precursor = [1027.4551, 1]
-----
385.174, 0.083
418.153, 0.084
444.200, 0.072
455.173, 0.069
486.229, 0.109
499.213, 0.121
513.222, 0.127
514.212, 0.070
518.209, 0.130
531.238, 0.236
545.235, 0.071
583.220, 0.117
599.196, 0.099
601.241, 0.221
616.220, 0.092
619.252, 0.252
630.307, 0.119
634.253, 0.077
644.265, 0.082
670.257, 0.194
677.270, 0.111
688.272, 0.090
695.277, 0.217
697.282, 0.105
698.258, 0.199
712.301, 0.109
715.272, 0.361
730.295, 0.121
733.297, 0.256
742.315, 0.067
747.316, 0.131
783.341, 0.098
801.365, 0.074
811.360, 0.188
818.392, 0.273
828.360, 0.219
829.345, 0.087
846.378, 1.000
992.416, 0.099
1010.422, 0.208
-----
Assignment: SEVSDTNLY
Confidence: 99%
Mods: none | Mass error: -2.7 ppm | Bonds covered: 6 of 8 | Observed mass: 1026.448 Da
Peak labels:
* 385.174 = b4-18
* 418.153 = internal-SDTN
* 444.200 = internal-DTNL
* 518.209 = b5
* 601.241 = b6-18
* 619.252 = b6
* 695.277 = y6-17
* 712.301 = y6
* 715.272 = b7-18
* 733.297 = b7
* 811.360 = y7
* 818.392 = a8
* 828.360 = b8-18
* 829.345 = b8-17
* 846.378 = b8
* 1010.422 = p-17

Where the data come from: Sample species: Homo sapiens. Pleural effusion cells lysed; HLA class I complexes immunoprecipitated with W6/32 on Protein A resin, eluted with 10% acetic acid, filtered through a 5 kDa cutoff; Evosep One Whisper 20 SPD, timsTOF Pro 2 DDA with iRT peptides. Sample details: material: pleural effusion cells; clinical group: epithelioid malignant pleural mesothelioma; extract: HLA class I peptides (W6/32 immunoprecipitation). Take into account that no protease digestion was applied to these peptides. Instrument: Bruker Daltonics timsTOF series.